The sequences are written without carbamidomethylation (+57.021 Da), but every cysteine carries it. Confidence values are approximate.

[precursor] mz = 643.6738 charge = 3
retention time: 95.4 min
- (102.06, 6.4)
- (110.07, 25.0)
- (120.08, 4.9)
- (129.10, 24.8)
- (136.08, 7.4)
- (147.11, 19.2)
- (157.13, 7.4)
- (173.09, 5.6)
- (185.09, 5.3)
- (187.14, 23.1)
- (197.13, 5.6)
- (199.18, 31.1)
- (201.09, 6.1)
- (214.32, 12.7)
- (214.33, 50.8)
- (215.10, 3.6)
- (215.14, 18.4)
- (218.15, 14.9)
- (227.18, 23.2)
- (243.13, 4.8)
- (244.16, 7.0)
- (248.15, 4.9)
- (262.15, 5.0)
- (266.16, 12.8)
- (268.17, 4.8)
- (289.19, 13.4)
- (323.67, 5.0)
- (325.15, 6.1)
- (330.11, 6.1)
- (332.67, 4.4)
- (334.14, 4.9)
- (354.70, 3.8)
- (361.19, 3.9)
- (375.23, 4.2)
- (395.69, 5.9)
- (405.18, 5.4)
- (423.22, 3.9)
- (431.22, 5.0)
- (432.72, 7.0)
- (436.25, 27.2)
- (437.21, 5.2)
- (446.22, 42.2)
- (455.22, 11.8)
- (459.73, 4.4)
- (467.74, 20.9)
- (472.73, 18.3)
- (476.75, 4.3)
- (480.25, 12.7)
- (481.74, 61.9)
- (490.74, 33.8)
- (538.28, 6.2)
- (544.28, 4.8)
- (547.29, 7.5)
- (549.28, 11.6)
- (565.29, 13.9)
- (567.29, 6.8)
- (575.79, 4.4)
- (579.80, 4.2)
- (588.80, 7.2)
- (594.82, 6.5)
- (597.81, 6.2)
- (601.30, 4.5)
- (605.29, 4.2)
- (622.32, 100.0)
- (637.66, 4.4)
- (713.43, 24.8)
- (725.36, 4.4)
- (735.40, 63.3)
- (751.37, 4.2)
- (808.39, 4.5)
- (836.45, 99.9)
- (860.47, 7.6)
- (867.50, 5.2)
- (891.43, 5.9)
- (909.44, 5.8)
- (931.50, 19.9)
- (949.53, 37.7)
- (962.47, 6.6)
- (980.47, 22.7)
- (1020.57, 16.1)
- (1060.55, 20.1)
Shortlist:
- HKVDSPSGTALTLGEFAAK [very high]
Bond coverage: 16 of 18
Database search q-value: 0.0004
Explained peaks:
y6: 622.32
y8: 836.45
y7: 735.40
b10-H2O++: 481.74
b9-H2O++: 446.22
y9: 949.53
b10++: 490.74
y4: 436.25
imm H: 110.07
y1-H2O: 129.10
int(LT-CO): 187.14
b10: 980.47
y1: 147.11
int(LT): 215.14
y10: 1020.57
y2: 218.15
y5: 565.29
y3: 289.19
b2: 266.16
b4: 480.25
b9++: 455.22
b5-H2O: 549.28
b11++: 547.29
b12-H2O++: 588.80
b5: 567.29
b10-H2O: 962.47
imm E: 102.06
b12++: 597.81
b11-H2O++: 538.28
b9-H2O: 891.43
b8-H2O++: 395.69
b9: 909.44
int(TA): 173.09
int(LT-H2O): 197.13
int(GEFA): 405.18
int(SP): 185.09
b6-H2O++: 323.67
int(GEF): 334.14
b2-H2O: 248.15
imm F: 120.08
b8: 808.39
b6++: 332.67
precursor-H2O+++: 637.66
y6-NH3: 605.29
b7: 751.37
int(VD): 215.10

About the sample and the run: Metaproteogenomic study of filamentous chemosynthetic microbial biofilms at a shallow-water CO2/H2S gas vent, comparing a young biofilm (grown 4 days on glass slides) with an established filament community on rocks. One sample of each stage was analysed by label-free metaproteomics, with metagenomes used for protein identification. Sample conditions: organism: microbial mat metagenome (Epsilon- and Gammaproteobacteria); material: filamentous microbial biofilm; setting: shallow-water marine gas vent, about 3 m depth; extract: total protein, Laemmli buffer and urea, in-gel trypsin digest; method: label-free nanoLC-MS/MS, C18, Q Exactive HF, data-dependent acquisition. Proteins were cut into peptides with trypsin.